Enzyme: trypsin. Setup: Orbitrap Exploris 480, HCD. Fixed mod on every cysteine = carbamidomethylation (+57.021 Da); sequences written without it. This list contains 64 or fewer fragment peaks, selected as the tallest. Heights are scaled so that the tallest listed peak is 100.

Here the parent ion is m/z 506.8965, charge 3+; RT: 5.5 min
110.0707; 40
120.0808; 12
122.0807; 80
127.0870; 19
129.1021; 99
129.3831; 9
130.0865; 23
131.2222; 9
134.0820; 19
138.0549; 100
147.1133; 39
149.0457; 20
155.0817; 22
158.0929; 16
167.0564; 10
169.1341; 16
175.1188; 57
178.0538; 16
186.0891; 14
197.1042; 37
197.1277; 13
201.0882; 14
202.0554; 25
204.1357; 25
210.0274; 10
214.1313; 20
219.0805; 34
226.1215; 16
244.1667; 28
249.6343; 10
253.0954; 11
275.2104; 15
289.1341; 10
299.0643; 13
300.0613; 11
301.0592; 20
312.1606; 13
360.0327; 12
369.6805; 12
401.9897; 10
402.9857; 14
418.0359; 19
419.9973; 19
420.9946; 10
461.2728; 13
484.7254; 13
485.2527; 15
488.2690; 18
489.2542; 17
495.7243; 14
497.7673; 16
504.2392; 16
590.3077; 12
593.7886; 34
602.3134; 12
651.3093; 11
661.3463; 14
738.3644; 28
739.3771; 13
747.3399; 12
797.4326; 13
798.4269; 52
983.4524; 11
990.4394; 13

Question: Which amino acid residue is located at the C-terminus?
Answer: That is lysine (K).

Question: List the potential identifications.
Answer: AM(+15.99)NPVDHPHGGGEGK
Confidence in the match: 99%

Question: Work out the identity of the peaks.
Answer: 147.1133 (y1); 204.1357 (y2); 504.2392 (y6); 738.3644 (y8); 369.6805 (y8++); 990.4394 (y10); 495.7243 (y10++); 593.7886 (y12++); 219.0805 (b2); 129.1021 (y1-H2O); 130.0865 (y1-NH3); 155.0817 (b2-CH4SO); 110.0707 (immonium H)

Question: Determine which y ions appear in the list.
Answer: y1, y2, y6, y8, y10 and y12.

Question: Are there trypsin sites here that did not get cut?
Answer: No.

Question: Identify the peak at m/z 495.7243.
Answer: That peak, m/z 495.7243, is y10++: the last 10 residues (DHPHGGGEGK), charge 2+.